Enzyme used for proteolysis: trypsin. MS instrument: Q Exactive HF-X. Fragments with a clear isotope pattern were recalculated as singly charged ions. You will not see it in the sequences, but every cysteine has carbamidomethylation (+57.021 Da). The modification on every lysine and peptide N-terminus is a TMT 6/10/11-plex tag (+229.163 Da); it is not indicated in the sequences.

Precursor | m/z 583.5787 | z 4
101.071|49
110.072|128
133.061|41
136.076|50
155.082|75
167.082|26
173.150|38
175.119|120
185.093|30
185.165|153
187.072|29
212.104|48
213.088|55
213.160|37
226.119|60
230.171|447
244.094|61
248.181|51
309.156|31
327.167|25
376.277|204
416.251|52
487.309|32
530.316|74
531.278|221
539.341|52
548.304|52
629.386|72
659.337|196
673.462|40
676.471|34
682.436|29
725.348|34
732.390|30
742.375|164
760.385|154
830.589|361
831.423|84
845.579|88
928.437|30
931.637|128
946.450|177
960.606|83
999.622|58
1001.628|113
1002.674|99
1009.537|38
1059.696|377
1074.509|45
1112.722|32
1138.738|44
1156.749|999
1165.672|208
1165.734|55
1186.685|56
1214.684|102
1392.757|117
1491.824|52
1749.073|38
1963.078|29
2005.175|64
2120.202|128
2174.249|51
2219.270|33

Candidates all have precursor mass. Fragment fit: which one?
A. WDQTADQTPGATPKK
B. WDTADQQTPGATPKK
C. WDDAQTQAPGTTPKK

Result: A, WDQTADQTPGATPKK.

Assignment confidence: 0.99
Interpreted peaks: imm(Q) 101.071; PG internal 155.082; AD internal 187.072; PGA internal 226.119; cleaved tag 230.171; DQ internal 244.094; QTP-H2O internal 309.156; QTP internal 327.167; y1 376.277; b1 416.251; b2 531.278; b3 659.337; a4 732.390; b4-H2O 742.375; b4 760.385; y3 830.589; b5 831.423; b6-H2O 928.437; y4 931.637; b6 946.450; y5 1002.674; y6 1059.696; b7 1074.509; y7-H2O 1138.738; y7 1156.749